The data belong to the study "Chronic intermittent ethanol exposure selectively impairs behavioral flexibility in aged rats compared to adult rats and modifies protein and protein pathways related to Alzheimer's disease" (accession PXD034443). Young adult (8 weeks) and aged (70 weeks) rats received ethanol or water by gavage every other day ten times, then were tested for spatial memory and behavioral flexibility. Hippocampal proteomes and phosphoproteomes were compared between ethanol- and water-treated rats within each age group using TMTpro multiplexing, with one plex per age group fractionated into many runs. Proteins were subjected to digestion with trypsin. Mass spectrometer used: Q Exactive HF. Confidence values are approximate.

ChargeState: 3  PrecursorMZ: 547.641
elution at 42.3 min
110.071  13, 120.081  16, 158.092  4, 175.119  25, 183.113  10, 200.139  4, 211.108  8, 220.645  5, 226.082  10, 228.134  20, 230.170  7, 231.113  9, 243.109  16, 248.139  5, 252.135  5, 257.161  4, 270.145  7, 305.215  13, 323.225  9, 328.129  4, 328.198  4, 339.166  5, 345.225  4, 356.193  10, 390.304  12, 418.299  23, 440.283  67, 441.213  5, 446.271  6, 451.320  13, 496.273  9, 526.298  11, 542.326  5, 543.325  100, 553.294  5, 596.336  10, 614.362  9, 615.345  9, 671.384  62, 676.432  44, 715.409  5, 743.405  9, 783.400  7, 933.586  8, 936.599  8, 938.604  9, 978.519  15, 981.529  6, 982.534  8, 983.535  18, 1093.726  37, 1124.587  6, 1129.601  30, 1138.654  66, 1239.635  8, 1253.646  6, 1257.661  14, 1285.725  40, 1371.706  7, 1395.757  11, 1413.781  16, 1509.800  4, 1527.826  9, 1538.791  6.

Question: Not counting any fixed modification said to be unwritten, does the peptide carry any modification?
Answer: Yes, the peptide carries a TMTpro tag on the N-terminus.

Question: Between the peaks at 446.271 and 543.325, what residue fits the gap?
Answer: A gap of 97.054 fits proline (P), residue mass 97.053.

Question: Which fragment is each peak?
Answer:
175.119	y_1
345.225	y_3
446.271	y_4
543.325	y_5
614.362	y_6
671.384	y_7
418.299	b_1
158.092	y_1-NH3
257.161	y_2-NH3
328.198	y_3-NH3
526.298	y_5-NH3
390.304	a_1
252.135	int APT-H2O
270.145	int APT
120.081	imm(F)
305.215	whole tag

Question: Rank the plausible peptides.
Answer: {"[TMTpro]-INQFYGAPTAVR": "very high, 99%"}

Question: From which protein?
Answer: Acetyl-coenzyme A synthetase (Acss1, D3ZZN3), residues 374 to 385.

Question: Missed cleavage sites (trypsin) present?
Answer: None were missed.